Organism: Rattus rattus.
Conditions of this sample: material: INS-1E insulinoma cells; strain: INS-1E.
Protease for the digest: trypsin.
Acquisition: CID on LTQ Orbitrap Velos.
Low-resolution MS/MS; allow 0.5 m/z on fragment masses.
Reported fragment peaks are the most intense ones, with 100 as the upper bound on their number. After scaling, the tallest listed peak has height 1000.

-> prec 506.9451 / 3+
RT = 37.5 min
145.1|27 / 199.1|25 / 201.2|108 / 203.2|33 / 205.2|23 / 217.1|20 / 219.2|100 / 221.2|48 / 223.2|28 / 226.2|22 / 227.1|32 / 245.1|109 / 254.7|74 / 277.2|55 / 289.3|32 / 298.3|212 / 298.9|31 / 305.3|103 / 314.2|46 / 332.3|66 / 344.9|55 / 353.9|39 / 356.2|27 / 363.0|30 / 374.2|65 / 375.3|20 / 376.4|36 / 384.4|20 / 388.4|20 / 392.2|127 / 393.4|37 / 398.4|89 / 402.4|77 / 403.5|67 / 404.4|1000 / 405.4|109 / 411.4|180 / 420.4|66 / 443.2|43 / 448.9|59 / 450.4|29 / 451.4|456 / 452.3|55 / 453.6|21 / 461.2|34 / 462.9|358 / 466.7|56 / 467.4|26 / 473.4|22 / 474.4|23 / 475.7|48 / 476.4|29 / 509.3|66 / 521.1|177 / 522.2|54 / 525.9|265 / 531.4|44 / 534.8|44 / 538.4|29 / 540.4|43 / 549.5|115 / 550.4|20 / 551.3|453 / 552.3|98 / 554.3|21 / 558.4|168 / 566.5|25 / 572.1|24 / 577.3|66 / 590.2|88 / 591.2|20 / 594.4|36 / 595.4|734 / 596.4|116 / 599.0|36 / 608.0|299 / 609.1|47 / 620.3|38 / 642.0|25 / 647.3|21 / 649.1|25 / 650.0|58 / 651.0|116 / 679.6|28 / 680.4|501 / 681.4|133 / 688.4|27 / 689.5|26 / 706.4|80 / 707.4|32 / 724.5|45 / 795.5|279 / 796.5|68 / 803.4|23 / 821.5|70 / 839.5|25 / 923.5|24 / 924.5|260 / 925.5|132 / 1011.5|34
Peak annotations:
- y1 +K[iTRAQ8plex], 451.4
- y3 +SG, 595.4
- y3^2+, 298.3
- y4 +E, 724.5
- y5 +D, 839.5
- y7^2+ +FE, 558.4
- b1 +[iTRAQ8plex]-V, 404.4
- b2 +F, 551.3
- b3 +E, 680.4
- b4 +D, 795.5
- b4^2+, 398.4
- b5 +E, 924.5
- b5^2+, 462.9
- b6 +S, 1011.5
- y3-H2O, 577.3
- y5-H2O^2+, 411.4
- y7-H2O^2+, 549.5
- b7-H2O^2+, 525.9
- b1 M+1, 405.4
- y1 M+1, 452.3
- b2 M+1, 552.3
- y3 M+1, 596.4
- b3 M+1, 681.4
- b4 M+1, 796.5
- b5 M+1, 925.5
Top hit: [iTRAQ8plex]-VFEDESGK[iTRAQ8plex]
Reliability: 0.99
Lower-ranked matches: -
Mods: an iTRAQ 8-plex tag on the N-terminus and an iTRAQ 8-plex tag on K8
Molecular formula: C53[13C]14H107N15[15N]2O22
Calculated mass: 1517.8187 Da
Error: -3.4 ppm
Matched intensity: 62%
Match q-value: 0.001
Precursor neutral mass: 1517.813 Da
Order not fixed by the main ion series: none